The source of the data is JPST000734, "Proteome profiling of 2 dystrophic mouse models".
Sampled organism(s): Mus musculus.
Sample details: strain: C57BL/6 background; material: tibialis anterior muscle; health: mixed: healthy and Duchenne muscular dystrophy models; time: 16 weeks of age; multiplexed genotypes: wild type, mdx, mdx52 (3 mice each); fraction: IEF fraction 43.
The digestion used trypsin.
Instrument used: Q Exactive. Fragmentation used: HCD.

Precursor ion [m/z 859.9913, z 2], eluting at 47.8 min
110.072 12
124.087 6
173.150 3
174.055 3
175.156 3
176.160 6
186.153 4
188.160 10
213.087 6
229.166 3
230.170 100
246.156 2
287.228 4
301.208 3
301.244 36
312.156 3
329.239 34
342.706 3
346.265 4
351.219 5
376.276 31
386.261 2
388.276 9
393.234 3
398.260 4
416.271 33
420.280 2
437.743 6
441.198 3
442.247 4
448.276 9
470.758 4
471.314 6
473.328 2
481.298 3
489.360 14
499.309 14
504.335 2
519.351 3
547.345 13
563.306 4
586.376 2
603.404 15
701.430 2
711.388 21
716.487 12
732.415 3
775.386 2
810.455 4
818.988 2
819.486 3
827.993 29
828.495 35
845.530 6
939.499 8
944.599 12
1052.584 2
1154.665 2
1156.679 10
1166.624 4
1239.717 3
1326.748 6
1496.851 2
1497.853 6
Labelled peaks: y1 at 376.28, y2 at 489.36, y3 at 603.40, y4 at 716.49, y5 at 845.53, y6 at 944.60, y8 at 1156.68, b1 at 329.24, b2 at 416.27, b3 at 563.31, b5 at 775.39, y3-NH3 at 586.38, y9-CH4SO at 1239.72, y10-CH4SO at 1326.75, b2-H2O at 398.26, b3-CH4SO at 499.31, b5-CH4SO at 711.39, b6-CH4SO at 810.46, b7-CH4SO at 939.50, b8-CH4SO at 1052.58, b9-CH4SO at 1166.62, a1 at 301.24, a2 at 388.28, precursor-CH4SO++ at 827.99, int PD at 213.09, int PDV at 312.16, int PDVE at 441.20, intact tag at 230.17, precursor-CH4SO++ iso1 at 828.50
Best candidate: [+229.1629]-VSM[+15.9949]PDVELNLK[+229.1629] - high
Monoisotopic mass: 1717.9690 Da | Precursor error: -0.6 ppm | Cleavages seen: 9 of 10 | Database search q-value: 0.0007 | Source protein: AHNAK nucleoprotein (Ahnak, E9Q616) | Position in protein: 3143-3153 | Species: Mus musculus